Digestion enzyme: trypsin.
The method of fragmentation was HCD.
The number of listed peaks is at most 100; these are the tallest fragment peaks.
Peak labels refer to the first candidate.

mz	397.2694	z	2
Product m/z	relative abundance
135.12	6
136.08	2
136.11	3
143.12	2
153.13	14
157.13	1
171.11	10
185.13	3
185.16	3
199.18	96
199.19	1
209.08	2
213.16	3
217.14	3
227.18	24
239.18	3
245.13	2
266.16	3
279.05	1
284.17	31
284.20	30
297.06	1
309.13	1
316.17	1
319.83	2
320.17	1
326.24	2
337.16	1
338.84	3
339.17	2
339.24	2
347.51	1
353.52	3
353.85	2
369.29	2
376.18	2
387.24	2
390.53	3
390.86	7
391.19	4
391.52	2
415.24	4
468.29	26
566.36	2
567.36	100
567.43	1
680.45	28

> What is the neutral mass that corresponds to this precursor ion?
Subtract 1.00728 from the m/z and multiply the result by 2: 792.524 Da.

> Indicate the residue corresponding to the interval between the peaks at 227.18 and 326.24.
The observed gap, 99.06, agrees with the residue mass of valine (V), 99.07.

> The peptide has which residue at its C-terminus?
Lysine, symbol K.

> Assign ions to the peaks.
y1-H2O	135.12
y1-NH3	136.11
VA-CO internal	143.12
y1	153.13
AL-CO internal	157.13
VA internal	171.11
AL internal	185.13
IV-CO internal	185.16
a2	199.18
IV internal	213.16
LM-CO internal	217.14
b2	227.18
LM internal	245.13
y2-H2O	266.16
y2	284.17
IVA internal	284.20
ALM internal	316.17
b3	326.24
VALM internal	415.24
y4	468.29
y5	567.36
y6	680.45

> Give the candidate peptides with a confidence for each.
LIVALMK[+6.0201] - almost certain

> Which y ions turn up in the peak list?
y1, y2, y4, y5 and y6.

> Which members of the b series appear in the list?
b2 and b3.